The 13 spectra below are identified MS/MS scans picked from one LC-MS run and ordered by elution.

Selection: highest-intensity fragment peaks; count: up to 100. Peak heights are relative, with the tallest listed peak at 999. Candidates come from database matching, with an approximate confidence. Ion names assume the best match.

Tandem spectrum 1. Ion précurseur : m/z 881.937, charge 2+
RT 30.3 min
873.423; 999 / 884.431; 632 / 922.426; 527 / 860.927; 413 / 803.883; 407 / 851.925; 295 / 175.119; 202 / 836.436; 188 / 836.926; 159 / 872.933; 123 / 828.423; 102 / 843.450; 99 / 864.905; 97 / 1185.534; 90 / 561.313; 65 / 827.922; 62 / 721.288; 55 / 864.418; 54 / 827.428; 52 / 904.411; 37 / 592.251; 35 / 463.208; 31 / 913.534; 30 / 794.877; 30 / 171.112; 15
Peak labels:
- 171.11: b2
- 175.12: y1
- 463.21: y3
- 561.31: b5
- 592.25: y4
- 721.29: y5
- 794.88: b13^2
- 872.93: prec-18^2
- 873.42: prec-17^2
- 913.53: b8
- 1185.53: y9-17
Interpretation: VASFRPVREEEC[Carbamidomethyl]QR [confident, 99%]

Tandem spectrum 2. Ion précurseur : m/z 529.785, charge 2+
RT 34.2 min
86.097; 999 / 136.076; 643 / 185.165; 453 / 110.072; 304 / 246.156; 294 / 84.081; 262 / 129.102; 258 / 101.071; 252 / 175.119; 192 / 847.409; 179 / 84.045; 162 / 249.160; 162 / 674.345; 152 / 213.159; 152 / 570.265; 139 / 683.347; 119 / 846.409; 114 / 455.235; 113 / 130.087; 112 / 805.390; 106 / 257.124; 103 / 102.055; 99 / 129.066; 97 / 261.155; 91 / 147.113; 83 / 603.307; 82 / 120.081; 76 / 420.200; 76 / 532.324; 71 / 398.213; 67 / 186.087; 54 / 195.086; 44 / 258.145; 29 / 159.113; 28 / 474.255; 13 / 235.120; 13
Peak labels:
- 84.08: imm(K-17)
- 86.10: imm(L/I)
- 110.07: imm(H)
- 129.10: y1-18
- 130.09: y1-17
- 136.08: imm(Y)
- 147.11: y1
- 185.17: a2
- 195.09: int(GH)
- 213.16: b2
- 261.16: y3
- 398.21: y4
- 455.24: y5
- 570.27: y6
- 683.35: y7
- 846.41: y8
Interpretation: VLYLDGHGGK [confident, 99%]

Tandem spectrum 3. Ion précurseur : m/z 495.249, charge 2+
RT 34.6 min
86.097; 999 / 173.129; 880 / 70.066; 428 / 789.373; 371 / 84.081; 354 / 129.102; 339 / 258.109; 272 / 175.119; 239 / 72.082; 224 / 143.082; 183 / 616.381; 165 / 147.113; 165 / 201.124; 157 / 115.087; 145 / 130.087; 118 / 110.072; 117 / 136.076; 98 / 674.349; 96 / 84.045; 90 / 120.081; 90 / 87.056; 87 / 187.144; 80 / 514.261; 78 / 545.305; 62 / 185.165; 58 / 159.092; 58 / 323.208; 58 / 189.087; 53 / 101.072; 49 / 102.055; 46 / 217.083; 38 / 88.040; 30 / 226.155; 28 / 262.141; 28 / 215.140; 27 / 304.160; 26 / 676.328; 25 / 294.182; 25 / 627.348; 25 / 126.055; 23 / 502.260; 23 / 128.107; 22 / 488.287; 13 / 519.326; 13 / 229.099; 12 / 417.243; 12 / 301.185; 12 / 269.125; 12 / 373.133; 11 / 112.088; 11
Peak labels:
- 84.05: imm(E-18)
- 86.10: imm(L/I)
- 88.04: imm(D)
- 101.07: imm(Q)
- 102.06: imm(E)
- 112.09: imm(R-17)
- 173.13: a2
- 175.12: y1
- 201.12: b2
- 258.11: int(EQ)
- 304.16: y2
- 373.13: int(DEQ)
- 417.24: y3
- 545.31: y4
- 674.35: y5
- 789.37: y6
Interpretation: SLDEQLER [confident, 99%]

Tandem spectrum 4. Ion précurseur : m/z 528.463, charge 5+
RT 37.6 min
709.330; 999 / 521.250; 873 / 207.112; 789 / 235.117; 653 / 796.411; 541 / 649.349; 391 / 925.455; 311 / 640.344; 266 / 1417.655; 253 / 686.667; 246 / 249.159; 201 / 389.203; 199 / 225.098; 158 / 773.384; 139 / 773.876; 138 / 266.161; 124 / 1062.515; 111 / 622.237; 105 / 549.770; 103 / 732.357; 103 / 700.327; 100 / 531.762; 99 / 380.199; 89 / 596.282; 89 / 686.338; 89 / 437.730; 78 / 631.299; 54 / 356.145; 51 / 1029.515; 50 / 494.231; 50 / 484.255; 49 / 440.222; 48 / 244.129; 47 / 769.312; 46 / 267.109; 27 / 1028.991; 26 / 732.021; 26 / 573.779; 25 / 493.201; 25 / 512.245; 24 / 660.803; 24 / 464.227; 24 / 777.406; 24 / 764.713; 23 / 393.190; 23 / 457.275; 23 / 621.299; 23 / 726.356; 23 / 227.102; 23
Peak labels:
- 207.11: a2
- 225.10: int(HS)
- 227.10: int(PE)
- 235.12: int(PH)
- 266.16: int(HK)
- 267.11: int(EH)
- 356.15: int(PEE)
- 393.19: y3
- 440.22: int(SSHK)
- 464.23: y4
- 493.20: int(PEEH)
- 521.25: y5
- 531.76: y9^2
- 596.28: y10^2
- 649.35: y6
- 660.80: y11^2
- 686.34: y18^3
- 700.33: y12-18^2
- 709.33: y12^2
- 732.02: y19^3
- 769.31: int(PEEHEF)
- 773.38: y13^2
- 796.41: y7
- 925.46: y8
- 1028.99: y18^2
- 1062.52: y9
- 1417.66: y12
Interpretation: AYIPHSLSSHKPEEHEFKGAMSR [confident, 99%]

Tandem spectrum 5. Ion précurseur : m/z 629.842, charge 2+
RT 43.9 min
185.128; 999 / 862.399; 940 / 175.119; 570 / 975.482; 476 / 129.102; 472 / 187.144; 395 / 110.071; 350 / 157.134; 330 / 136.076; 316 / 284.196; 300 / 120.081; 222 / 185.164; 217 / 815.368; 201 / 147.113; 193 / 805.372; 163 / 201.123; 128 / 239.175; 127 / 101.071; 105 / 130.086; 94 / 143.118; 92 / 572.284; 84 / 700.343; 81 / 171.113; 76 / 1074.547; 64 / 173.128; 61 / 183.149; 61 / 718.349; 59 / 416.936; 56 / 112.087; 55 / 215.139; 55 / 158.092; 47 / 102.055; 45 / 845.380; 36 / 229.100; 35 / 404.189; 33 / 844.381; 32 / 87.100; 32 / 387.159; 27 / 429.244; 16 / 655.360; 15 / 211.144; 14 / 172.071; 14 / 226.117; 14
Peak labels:
- 112.09: imm(R-17)
- 143.12: int(AV-28)
- 157.13: a2
- 158.09: y1-17
- 171.11: int(AV)
- 175.12: y1
- 185.13: b2
- 284.20: b3
- 387.16: y3-17
- 404.19: y3
- 700.34: y6-18
- 718.35: y6
- 805.37: y7
- 845.38: y8-17
- 862.40: y8
- 975.48: y9
- 1074.55: y10
Interpretation: IAVIGSSNINDR [confident, 99%]

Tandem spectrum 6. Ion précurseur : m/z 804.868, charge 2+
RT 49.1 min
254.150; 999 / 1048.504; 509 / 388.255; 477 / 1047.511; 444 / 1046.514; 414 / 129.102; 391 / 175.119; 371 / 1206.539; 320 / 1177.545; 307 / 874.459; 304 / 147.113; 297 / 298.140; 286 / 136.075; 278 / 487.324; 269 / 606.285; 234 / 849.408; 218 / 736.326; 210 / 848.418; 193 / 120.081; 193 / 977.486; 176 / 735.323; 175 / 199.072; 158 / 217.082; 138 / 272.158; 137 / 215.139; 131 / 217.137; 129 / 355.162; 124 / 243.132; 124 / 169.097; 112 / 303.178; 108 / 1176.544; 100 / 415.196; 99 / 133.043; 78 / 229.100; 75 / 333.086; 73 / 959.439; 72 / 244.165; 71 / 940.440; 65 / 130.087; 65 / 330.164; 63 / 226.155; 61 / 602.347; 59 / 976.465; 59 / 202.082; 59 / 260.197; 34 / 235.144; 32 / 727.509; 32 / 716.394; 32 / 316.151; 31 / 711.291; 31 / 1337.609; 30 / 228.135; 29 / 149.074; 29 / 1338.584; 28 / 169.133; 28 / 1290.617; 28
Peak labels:
- 129.10: y1-18
- 130.09: y1-17
- 133.04: imm(C(cam))
- 147.11: y1
- 228.14: int(VGA)
- 244.17: a3
- 254.15: b3-18
- 260.20: y2
- 272.16: b3
- 333.09: int(C[Carbamidomethyl]GD)
- 388.26: y4
- 487.32: y5
- 602.35: y6
- 716.39: y7
- 874.46: y9
- 1046.51: y11
- 1047.51: y11+i
- 1206.54: y12
Interpretation: GTLMC[Carbamidomethyl]GDGTNDVGALK [confident, 99%]

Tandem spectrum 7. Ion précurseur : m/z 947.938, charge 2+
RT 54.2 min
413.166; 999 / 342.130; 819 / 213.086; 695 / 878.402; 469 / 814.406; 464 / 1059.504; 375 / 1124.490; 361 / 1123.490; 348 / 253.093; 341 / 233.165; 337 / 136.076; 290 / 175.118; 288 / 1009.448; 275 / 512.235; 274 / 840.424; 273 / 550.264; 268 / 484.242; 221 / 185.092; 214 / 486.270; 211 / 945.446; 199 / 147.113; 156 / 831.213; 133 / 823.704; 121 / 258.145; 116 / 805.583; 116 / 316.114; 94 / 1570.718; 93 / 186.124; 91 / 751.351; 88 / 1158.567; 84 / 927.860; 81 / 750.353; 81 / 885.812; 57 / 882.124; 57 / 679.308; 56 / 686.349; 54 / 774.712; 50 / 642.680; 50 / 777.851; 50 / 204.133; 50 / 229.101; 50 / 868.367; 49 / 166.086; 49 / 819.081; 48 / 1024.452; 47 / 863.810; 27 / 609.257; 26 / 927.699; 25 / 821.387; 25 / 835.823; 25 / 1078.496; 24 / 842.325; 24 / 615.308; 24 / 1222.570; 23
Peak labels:
- 147.11: y1
- 233.17: a2
- 258.15: y2-17
- 316.11: int(DEA)
- 342.13: int(PDE)
- 413.17: int(PDEA)
- 486.27: y4-64
- 512.24: int(PDEAV)
- 550.26: y4
- 615.31: y5-64
- 679.31: y5
- 686.35: y6-64
- 750.35: y6
- 814.41: y8-64
- 821.39: y7
- 878.40: y8
- 945.45: y9-64
- 1009.45: y9
- 1123.49: y10
- 1124.49: y10+i
- 1158.57: y11-64
- 1222.57: y11
- 1570.72: y15-64
Interpretation: FIPDEAVNMGAAEM[Oxidation]QQK [confident, 99%]

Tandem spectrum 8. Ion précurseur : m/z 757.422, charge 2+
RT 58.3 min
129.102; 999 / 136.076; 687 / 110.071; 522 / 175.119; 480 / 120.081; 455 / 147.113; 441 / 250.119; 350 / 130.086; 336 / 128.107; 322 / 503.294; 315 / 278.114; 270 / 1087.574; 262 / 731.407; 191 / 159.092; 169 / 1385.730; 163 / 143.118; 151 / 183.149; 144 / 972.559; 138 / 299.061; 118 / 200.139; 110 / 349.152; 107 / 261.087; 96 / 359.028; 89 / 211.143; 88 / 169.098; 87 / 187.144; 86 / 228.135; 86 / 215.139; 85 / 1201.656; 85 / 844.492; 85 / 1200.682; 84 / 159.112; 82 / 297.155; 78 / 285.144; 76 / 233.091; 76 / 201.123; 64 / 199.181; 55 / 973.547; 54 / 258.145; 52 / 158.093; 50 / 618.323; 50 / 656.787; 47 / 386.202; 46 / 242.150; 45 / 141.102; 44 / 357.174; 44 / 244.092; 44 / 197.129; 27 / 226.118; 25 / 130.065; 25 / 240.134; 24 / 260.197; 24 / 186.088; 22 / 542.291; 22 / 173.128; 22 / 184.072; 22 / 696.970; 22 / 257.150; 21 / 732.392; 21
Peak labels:
- 158.09: y1-17
- 169.10: b2-17
- 175.12: y1
- 297.16: b3-17
- 503.29: y4
- 542.29: b5
- 618.32: y5
- 731.41: y6
- 844.49: y7
- 972.56: y8
- 1087.57: y9
- 1385.73: y12
Interpretation: KGQLDQIIDQSLR [confident, 99%]

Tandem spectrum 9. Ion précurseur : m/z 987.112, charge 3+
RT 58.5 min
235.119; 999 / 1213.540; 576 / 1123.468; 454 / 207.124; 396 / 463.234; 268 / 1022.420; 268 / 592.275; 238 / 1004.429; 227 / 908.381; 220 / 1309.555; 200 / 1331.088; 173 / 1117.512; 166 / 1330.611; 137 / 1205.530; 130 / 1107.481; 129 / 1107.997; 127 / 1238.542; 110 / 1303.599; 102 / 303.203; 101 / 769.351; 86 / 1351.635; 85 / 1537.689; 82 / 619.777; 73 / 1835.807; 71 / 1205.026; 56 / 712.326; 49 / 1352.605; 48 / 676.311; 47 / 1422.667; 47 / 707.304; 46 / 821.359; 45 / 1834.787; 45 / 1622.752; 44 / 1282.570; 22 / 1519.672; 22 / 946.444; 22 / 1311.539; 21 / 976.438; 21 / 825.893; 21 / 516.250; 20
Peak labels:
- 207.12: int(PH-28)
- 235.12: int(PH)
- 303.20: y3
- 463.23: y4
- 516.25: b5-18
- 592.28: y5
- 707.30: y6
- 712.33: int(PDDRVE)
- 769.35: b13^2
- 825.89: b14^2
- 908.38: y8
- 1022.42: y9
- 1107.48: y18^2
- 1123.47: y10
- 1205.03: y20-17^2
- 1205.53: y20-17^2+i
- 1213.54: y20^2
- 1309.56: y11
- 1519.67: b13-18
- 1537.69: b13
Interpretation: EAVPHPDDRVEYELWTNSNDEC[Carbamidomethyl]GVK [confident, 99%]

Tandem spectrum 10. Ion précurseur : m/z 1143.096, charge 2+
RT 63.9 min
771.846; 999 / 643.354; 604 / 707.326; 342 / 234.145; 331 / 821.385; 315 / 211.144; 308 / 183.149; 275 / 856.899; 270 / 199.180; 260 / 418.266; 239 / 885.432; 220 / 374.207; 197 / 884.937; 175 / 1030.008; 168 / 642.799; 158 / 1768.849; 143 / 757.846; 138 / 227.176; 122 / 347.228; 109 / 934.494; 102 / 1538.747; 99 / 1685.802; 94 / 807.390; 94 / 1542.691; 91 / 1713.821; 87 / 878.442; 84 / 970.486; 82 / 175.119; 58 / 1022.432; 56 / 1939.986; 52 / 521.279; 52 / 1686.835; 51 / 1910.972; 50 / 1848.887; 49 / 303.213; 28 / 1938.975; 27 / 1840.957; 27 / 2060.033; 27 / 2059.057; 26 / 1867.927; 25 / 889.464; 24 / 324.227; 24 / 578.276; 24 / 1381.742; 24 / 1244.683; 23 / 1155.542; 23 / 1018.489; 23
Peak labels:
- 199.18: a2
- 227.18: b2
- 234.15: y2
- 324.23: b3
- 347.23: y3
- 374.21: int(PLY)
- 418.27: y4
- 521.28: int(PLYF)
- 884.94: b14^2
- 885.43: b14^2+i
- 1030.01: y17^2
- 1244.68: b10
- 1381.74: b11
- 1538.75: y13
- 1685.80: y14
- 1768.85: b14
- 1848.89: y15
- 1867.93: b15
- 1910.97: a16
- 1938.98: b16
- 1939.99: b16+i
Interpretation: LLPLYFPRDEHEEEVAISK [confident, 99%]

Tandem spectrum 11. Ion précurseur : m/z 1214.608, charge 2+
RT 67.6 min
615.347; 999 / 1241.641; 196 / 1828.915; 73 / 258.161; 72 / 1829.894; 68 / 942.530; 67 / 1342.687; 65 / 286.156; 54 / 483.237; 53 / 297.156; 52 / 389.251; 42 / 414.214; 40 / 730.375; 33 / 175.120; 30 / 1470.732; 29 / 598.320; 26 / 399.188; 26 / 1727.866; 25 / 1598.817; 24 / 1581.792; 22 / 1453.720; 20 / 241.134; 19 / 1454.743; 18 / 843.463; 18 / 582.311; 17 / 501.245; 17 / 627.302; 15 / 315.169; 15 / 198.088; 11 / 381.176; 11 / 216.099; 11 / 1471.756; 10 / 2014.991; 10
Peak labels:
- 175.12: y1
- 198.09: int(QS-18)
- 216.10: int(QS)
- 258.16: a2
- 286.16: b2
- 297.16: int(VQS-18)
- 315.17: int(VQS)
- 389.25: y3
- 399.19: int(PSDV)
- 414.21: b3
- 483.24: b4-18
- 501.25: b4
- 582.31: b5-18
- 598.32: y5-17
- 615.35: y5
- 627.30: int(PSDVLD)
- 730.38: y6
- 843.46: y7
- 942.53: y8
- 1241.64: y11
- 1342.69: y12
- 1453.72: y13-17
- 1470.73: y13
- 1581.79: y14-17
- 1598.82: y14
- 1727.87: y15
- 1828.92: y16
- 2014.99: y18
Interpretation: WVQSVTEQQTPSDVLDPELTR [confident, 99%]

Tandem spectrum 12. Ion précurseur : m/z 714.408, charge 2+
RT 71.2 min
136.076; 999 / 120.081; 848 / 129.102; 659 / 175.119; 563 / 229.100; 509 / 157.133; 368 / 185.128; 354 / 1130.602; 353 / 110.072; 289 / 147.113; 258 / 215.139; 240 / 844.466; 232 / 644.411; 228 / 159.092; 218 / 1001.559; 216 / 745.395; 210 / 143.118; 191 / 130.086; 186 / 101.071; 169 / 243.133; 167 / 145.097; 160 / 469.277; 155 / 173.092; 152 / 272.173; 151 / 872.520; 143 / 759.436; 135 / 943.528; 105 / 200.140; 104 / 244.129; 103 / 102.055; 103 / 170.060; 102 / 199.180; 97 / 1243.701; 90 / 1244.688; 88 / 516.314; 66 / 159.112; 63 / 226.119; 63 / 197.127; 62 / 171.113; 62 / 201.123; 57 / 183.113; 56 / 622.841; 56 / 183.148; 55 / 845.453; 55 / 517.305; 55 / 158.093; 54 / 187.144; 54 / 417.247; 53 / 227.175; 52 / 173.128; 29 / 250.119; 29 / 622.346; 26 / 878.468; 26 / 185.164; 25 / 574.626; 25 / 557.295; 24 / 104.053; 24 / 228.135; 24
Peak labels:
- 102.06: imm(E)
- 157.13: a2
- 158.09: y1-17
- 175.12: y1
- 185.13: b2
- 417.25: y3
- 516.31: y4
- 557.30: y9-17^2
- 622.35: y10^2
- 644.41: y5
- 759.44: y6
- 872.52: y7
- 1001.56: y8
- 1130.60: y9
- 1243.70: y10
Interpretation: ALIEELDKVIER [confident, 99%]

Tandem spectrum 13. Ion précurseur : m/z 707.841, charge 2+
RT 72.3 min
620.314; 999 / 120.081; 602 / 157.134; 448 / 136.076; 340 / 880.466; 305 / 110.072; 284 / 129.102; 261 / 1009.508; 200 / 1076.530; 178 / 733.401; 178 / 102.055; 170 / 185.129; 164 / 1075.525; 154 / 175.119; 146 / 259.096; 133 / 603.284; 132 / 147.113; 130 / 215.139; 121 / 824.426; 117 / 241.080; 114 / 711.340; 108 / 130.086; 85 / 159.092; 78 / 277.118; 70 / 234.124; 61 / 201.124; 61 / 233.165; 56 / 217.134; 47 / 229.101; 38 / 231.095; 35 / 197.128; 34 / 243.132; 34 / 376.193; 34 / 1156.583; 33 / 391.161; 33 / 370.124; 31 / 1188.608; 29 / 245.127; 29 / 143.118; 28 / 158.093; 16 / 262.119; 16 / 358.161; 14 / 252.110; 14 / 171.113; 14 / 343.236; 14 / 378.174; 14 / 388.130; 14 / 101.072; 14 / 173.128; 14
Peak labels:
- 102.06: imm(E)
- 120.08: imm(F)
- 158.09: y1-17
- 175.12: y1
- 217.13: int(PF-28)
- 234.12: int(NF-28)
- 245.13: int(PF)
- 262.12: int(NF)
- 277.12: int(FE)
- 376.19: y4
- 391.16: int(NFE)
- 603.28: y6-17
- 620.31: y6
- 733.40: y7
- 880.47: y8
- 1009.51: y9
- 1156.58: y10
Interpretation: GSNFEFIPFGSGR [confident, 99%]
Another precursor seems to contribute: ALEEEIEDIGGHLNAYTSR, charge 3, m/z 706.35; its peaks: b2 185.13, y6 711.34, y7 824.43, y10 1075.53, y11 1188.61

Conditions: Material from Arabidopsis thaliana was analysed. Sample conditions: strain: Col-0; material: roots; treatment: naphthyl acetic acid; dose: 5 µM; time: 3 days after treatment (17 days growth); medium: 0.3x Murashige and Skoog, 1% sucrose, liquid; extract: anti-GFP co-immunoprecipitation of crosslinked microsomes. The protease used was trypsin. Measured on Q Exactive.